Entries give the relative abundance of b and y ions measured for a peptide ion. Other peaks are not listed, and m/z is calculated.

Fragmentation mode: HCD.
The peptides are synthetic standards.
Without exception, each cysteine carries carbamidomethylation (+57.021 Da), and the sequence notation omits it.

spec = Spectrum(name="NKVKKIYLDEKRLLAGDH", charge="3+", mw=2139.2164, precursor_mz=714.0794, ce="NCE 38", peak_mz=[156.08,243.15,271.10,328.13,342.21,399.16,455.27,470.31,512.25,519.79,577.30,598.40,625.33,633.84,715.38,758.45,771.92,781.43,835.96,900.01,909.53,1038.57,1102.66,1153.60,1266.68,1429.74,1542.83], rel_int=[100,39,11,12,35,15,5,1,6,4,3,1,6,2,7,3,6,3,6,2,5,6,2,10,8,9,4], label=["y1","b2","y2","y3","b3","y4","y8²⁺","b4","y5","y9²⁺","y10²⁺","b5","y6","y11²⁺","y12²⁺","b12²⁺","y13²⁺","y7","y14²⁺","y15²⁺","y8","y9","b9","y10","y11","y12","y13"])

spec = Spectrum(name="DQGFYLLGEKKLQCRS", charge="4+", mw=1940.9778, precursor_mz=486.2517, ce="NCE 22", peak_mz=[244.09,301.11,369.20,406.89,444.59,460.26,498.94,547.96,553.29,566.97,609.83,666.38,747.91], rel_int=[15,1,2,3,7,2,16,7,13,100,8,4,3], label=["b2","b3","y9³⁺","y10³⁺","y11³⁺","y7²⁺","y12³⁺","y13³⁺","y9²⁺","y14³⁺","y10²⁺","y11²⁺","y12²⁺"])

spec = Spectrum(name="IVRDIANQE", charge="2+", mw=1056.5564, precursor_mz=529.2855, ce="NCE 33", peak_mz=[148.06,213.16,242.65,276.12,299.19,334.71,369.26,390.16,391.73,455.76,484.29,597.37,668.41,782.45,845.41,944.48], rel_int=[22,8,7,12,2,2,10,3,9,5,52,53,98,100,14,4], label=["y1","b2","b4²⁺","y2","b5²⁺","b6²⁺","b3","y3","b7²⁺","b8²⁺","b4","b5","b6","b7","y7","y8"])

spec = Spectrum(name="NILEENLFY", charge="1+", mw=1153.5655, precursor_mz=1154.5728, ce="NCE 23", peak_mz=[228.13,329.15,341.22,470.26,556.28,599.30,685.32,713.35,814.36,826.43,927.45,973.50], rel_int=[5,2,5,9,2,19,6,29,5,100,7,50], label=["b2","y2","b3","b4","y4","b5","y5","b6","y6","b7","y7","b8"])

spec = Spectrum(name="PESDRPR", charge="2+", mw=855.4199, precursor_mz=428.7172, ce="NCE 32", peak_mz=[175.12,227.10,272.17,314.13,315.67,380.19,428.27,429.16,543.30,585.26,630.33,682.32,759.37], rel_int=[37,57,63,11,100,23,92,43,2,20,40,12,36], label=["y1","b2","y2","b3","y5²⁺","y6²⁺","y3","b4","y4","b5","y5","b6","y6"])

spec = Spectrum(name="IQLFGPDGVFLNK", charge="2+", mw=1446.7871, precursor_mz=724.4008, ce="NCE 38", peak_mz=[147.11,242.15,261.16,339.20,355.23,374.24,445.24,521.31,620.38,677.40,792.43,889.48,946.50,1093.57,1206.65], rel_int=[7,100,27,1,16,10,5,21,4,18,12,14,15,8,4], label=["y1","b2","y2","y6²⁺","b3","y3","y8²⁺","y4","y5","y6","y7","y8","y9","y10","y11"])

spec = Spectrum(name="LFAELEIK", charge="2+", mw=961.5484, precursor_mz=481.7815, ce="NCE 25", peak_mz=[147.11,260.20,261.16,332.20,389.24,425.24,461.24,502.32,631.37,702.40,849.47], rel_int=[2,6,25,3,2,5,1,6,10,100,29], label=["y1","y2","b2","b3","y3","y7²⁺","b4","y4","y5","y6","y7"])

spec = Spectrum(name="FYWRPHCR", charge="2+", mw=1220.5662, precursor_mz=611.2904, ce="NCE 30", peak_mz=[175.12,311.14,456.22,569.26,653.32], rel_int=[50,12,12,100,25], label=["y1","b2","y6²⁺","y4","b4"])

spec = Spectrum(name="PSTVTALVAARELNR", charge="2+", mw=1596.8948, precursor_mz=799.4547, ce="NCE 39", peak_mz=[175.12,185.09,286.14,289.16,385.21,402.25,415.24,464.77,486.26,531.29,556.83,557.29,607.35,656.89,670.38,687.39,707.41,712.40,750.93,758.43,769.45,829.46,911.52,928.53,1041.62,1067.62,1112.65,1196.66,1213.70,1309.75,1312.77,1413.82,1423.79,1500.85], rel_int=[100,52,78,11,24,33,6,6,9,20,7,19,13,11,17,2,15,2,20,6,19,13,52,13,9,6,11,63,15,4,4,4,13,2], label=["y1","b2","b3","y2","b4","y3","y7²⁺","y8²⁺","b5","y4","y10²⁺","b6","y11²⁺","y12²⁺","b7","y5","y13²⁺","b14²⁺","y14²⁺","y6","b8","y7","b10","y8","y9","b11","y10","b12","y11","b13","y12","y13","b14","y14"])

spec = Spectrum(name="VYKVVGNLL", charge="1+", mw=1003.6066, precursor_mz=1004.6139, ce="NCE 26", peak_mz=[263.14,391.23,416.25,490.30,515.32,589.37,614.39,646.39,742.48,760.44,873.52,905.55], rel_int=[3,26,2,96,19,82,22,23,30,23,100,6], label=["b2","b3","y4","b4","y5","b5","y6","b6","y7","b7","b8","y8"])